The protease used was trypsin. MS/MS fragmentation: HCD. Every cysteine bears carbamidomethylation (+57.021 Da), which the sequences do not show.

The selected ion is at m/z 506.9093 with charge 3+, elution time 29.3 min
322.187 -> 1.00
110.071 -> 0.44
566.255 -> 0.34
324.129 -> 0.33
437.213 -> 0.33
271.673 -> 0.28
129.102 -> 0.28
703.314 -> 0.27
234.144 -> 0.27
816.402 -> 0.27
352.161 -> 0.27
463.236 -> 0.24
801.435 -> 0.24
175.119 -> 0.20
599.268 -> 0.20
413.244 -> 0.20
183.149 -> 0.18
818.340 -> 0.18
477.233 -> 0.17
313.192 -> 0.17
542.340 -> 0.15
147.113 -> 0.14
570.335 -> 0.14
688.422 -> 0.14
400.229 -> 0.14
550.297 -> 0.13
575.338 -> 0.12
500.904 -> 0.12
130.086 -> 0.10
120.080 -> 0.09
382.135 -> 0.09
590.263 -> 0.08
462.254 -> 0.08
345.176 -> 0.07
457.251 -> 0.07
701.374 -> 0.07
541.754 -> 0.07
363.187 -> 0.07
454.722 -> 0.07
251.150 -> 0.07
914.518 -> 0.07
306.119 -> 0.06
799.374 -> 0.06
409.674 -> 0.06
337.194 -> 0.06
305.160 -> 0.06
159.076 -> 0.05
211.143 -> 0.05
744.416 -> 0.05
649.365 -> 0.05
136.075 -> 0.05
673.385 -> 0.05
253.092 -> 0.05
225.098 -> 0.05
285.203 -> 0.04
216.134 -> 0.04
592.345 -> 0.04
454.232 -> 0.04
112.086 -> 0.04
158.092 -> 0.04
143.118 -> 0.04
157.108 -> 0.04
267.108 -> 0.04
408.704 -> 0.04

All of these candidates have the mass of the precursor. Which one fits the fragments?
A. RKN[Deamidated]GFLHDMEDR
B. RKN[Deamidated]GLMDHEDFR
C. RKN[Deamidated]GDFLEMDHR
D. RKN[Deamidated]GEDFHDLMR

Choice B (RKN[Deamidated]GLMDHEDFR).

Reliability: 99%
Explained peaks:
m/z 322.187: y2
m/z 110.071: immonium H
m/z 566.255: y4
m/z 437.213: y3
m/z 703.314: y5
m/z 816.402: b7
m/z 352.161: y5^2+
m/z 175.119: y1
m/z 599.268: b10^2+
m/z 818.340: y6
m/z 477.233: b8^2+
m/z 542.340: a5
m/z 570.335: b5
m/z 400.229: b3
m/z 500.904: precursor-H2O^3+
m/z 120.080: immonium F
m/z 382.135: internal DHE
m/z 590.263: b10-H2O^2+
m/z 457.251: b4
m/z 701.374: b6
m/z 541.754: b9^2+
m/z 799.374: b7-NH3
m/z 409.674: y6^2+
m/z 305.160: y2-NH3
m/z 253.092: internal DH
m/z 225.098: internal DH-CO
m/z 285.203: b2
m/z 112.086: immonium R-NH3
m/z 158.092: y1-NH3
m/z 157.108: y1-H2O
m/z 267.108: internal HE
m/z 408.704: b7^2+